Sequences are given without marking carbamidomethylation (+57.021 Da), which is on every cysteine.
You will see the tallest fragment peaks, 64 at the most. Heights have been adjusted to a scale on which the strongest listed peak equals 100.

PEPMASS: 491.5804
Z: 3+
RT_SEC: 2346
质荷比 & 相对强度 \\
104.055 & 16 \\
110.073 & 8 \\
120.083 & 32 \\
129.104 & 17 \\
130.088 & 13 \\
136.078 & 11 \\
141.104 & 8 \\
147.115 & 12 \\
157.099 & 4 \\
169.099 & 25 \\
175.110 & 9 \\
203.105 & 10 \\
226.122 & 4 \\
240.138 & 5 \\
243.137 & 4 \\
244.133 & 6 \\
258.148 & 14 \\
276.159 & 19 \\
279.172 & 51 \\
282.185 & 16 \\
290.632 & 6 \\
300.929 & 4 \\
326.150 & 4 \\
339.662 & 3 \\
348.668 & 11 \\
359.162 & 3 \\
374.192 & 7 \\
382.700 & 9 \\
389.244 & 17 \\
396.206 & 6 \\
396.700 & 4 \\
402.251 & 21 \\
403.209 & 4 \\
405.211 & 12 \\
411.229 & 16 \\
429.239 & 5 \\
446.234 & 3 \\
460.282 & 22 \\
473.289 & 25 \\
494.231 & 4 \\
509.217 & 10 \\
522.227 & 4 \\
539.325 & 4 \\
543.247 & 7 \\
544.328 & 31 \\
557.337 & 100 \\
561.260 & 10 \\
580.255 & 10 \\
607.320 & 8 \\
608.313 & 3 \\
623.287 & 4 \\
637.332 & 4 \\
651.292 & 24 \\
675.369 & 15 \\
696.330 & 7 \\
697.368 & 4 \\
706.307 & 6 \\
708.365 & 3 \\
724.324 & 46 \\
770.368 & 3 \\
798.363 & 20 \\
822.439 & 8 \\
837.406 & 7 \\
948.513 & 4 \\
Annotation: y4 = 402.251 | y5 = 473.289 | y6 = 544.328 | y7 = 675.369 | y8 = 822.439 | b4 = 509.217 | b5 = 580.255 | b5²⁺ = 290.632 | b6 = 651.292 | b6²⁺ = 326.150 | b7 = 798.363 | y8-NH3²⁺ = 403.209 | a7 = 770.368 | imm M = 104.055 | imm H = 110.073 | imm F = 120.083
Peptide: HEQNAAFMAAGIGR, very strong
PTMs: none | Precursor error: +13.8 ppm | Backbone bonds with an ion: 7 of 13 | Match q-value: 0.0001

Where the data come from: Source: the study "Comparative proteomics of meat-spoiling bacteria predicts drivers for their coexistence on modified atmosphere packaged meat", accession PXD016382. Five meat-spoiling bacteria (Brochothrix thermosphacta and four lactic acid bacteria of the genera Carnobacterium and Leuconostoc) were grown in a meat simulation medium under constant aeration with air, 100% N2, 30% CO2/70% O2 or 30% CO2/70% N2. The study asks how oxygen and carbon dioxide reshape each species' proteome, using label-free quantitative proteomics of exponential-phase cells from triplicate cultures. Sample conditions: material: bacterial cells; medium: meat simulation medium; time: exponential growth phase. Proteins were digested with trypsin. How were the spectra acquired? On Q Exactive HF-X, using HCD.